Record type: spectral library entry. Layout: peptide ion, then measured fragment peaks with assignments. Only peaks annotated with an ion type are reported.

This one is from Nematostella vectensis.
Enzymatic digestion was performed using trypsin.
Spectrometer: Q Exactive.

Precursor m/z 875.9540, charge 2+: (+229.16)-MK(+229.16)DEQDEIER
112.087  8 R-17 immonium
158.092  8 y1-17
175.118  100 y1
230.169  61 cleaved tag
287.135  5 y2-17
304.160  7 y2
333.214  5 a1
361.209  10 b1
417.246  31 y3
528.276  9 y4-18
545.799  4 b5(2+)
546.286  75 y4
661.314  5 y5
690.470  5 a2
695.850  7 y9(2+)
718.464  11 b2
788.897  22 b9(2+)
833.493  50 b3
900.403  6 y7-18
918.413  60 y7
934.540  4 a4
962.536  11 b4
1033.439  10 y8
1090.595  5 b5
1205.619  90 b6
1334.661  68 b7
1390.697  9 y9
1447.744  28 b8
1558.786  4 b9-18
P(correct): 99%